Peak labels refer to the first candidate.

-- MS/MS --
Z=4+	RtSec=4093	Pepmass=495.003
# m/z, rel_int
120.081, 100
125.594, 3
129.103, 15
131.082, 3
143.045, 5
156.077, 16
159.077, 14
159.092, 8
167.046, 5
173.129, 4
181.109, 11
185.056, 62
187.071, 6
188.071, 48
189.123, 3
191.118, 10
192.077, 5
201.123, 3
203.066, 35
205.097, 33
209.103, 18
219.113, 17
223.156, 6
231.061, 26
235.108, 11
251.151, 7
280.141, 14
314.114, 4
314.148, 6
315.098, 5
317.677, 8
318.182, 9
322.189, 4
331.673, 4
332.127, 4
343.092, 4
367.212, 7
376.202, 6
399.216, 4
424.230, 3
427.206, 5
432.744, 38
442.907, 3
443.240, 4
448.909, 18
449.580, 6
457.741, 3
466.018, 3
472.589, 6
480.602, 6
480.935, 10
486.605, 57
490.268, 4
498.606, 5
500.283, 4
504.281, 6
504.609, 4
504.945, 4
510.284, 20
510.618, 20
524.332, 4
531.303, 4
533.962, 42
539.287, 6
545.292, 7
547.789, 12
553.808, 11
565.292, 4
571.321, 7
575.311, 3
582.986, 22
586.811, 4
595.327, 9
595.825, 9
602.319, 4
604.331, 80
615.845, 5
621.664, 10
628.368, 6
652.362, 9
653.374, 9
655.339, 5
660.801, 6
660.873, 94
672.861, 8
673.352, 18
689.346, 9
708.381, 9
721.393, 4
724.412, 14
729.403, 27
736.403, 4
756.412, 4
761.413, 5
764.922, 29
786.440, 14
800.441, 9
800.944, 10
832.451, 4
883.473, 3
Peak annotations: 120.081 is imm(F), 181.109 is internal AH-CO, 191.118 is internal FA-CO, 203.066 is a2, 209.103 is internal AH, 219.113 is internal FA, 223.156 is internal HL-CO, 231.061 is b2, 251.151 is internal HL, 280.141 is internal AAH, 322.189 is internal AHL, 424.230 is y7-NH3++, 427.206 is internal FAAH, 432.744 is y7++, 486.605 is y12+++, 500.283 is y4, 510.284 is y13+++, 510.618 is y13+++ isotope, 533.962 is y14+++, 545.292 is y9-NH3++, 553.808 is y9++, 571.321 is y5, 582.986 is y15+++, 595.327 is y10-H2O++, 595.825 is y10-H2O++ isotope, 604.331 is y10++, 652.362 is y11-NH3++, 660.873 is y11++, 729.403 is y12++, 756.412 is y13-NH3++, 764.922 is y13++, 800.441 is y14++, 800.944 is y14++ isotope
Rank 1: DDFAAHLTLEHRAPRDL
P(correct): 99%
Mods: none
Bond coverage: 10 of 16
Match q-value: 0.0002
Neutral mass: 1975.983 Da
Residues the ladder does not order: L9-E10, H11-R12, P14-L17

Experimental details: Protease for the digest: Asp-N. MS/MS on Orbitrap Exploris 480, fragmentation by HCD.